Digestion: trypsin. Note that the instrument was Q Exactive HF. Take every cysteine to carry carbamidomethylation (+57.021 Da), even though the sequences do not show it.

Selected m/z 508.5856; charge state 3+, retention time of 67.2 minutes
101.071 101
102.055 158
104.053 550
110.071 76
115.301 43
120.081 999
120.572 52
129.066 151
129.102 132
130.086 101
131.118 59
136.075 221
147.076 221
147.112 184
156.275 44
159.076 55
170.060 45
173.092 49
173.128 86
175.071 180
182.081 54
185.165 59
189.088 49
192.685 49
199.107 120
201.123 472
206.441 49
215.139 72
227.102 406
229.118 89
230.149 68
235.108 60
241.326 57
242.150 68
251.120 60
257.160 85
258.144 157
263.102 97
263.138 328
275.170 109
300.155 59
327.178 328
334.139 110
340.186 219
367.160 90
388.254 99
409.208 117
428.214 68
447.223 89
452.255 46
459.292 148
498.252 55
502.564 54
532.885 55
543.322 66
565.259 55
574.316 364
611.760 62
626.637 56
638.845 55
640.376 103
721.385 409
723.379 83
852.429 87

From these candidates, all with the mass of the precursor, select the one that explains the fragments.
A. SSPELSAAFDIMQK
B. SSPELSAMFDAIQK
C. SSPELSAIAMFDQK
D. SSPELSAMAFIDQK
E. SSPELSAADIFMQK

SSPELSAMFDAIQK, listed as B. Matched ions (b and y): 4 for A, 9 for B, 4 for C, 5 for D and 4 for E.

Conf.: almost certain
Fragment matches: 120.081 F immonium; 104.053 M immonium; 201.123 int. LS; 721.385 y6; 227.102 int. PE; 574.316 y5; 147.076 a2; 340.186 int. PEL; 147.112 y1; 175.071 b2; 102.055 E immonium; 258.144 y2-NH3; 459.292 y4; 129.102 y1-H2O; 199.107 int. PE-CO; 334.139 int. FDA; 275.170 y2; 130.086 y1-NH3; 101.071 Q immonium; 388.254 y3; 263.102 int. FD; 447.223 int. FDAI; 852.429 y7; 173.128 int. LS-CO; 257.160 y2-H2O; 230.149 y4^2; 428.214 int. DAIQ; 242.150 int. IQ; 235.108 int. FD-CO; 300.155 int. DAI; 498.252 int. PELSA; 159.076 int. SA